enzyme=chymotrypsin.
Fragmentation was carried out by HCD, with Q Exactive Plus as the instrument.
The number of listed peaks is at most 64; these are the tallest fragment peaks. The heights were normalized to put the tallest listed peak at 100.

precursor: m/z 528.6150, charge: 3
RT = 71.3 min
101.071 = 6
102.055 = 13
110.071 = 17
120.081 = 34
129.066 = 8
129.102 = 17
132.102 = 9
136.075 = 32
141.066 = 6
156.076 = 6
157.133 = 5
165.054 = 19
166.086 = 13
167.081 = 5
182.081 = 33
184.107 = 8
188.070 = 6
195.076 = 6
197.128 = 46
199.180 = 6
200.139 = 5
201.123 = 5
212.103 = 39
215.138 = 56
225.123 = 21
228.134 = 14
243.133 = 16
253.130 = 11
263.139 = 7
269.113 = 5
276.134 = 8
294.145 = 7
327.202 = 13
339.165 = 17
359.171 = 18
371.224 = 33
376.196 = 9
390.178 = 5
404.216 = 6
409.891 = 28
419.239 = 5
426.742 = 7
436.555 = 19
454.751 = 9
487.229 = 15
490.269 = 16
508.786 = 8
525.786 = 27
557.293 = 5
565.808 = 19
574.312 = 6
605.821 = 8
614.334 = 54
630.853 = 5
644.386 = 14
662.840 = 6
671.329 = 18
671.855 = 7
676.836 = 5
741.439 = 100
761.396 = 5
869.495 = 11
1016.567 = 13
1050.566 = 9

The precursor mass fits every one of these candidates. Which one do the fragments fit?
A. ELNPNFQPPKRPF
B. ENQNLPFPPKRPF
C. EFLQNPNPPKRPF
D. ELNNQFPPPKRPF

A

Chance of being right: 99%
Fragment assignments:
741.439  y(6)
215.138  a(2)
614.334  y(10)++
212.103  internal NP
120.081  Imm-F
371.224  y(6)++
409.891  y(10)+++
225.123  b(2)-H2O
565.808  y(9)++
359.171  internal PNF
339.165  b(3)-H2O
243.133  b(2)
487.229  internal PNFQ
228.134  internal LN
644.386  y(5)
102.055  a(1)
166.086  y(1)
1016.567  y(8)
869.495  y(7)
508.786  y(8)++
184.107  internal NP-CO
605.821  y(10)-NH3++
276.134  internal FQ
426.742  y(7)-NH3++
263.139  y(2)
101.071  Imm-Q
662.840  y(11)-NH3++
200.139  internal LN-CO
419.239  y(3)
557.293  y(9)-NH3++
390.178  internal NFQ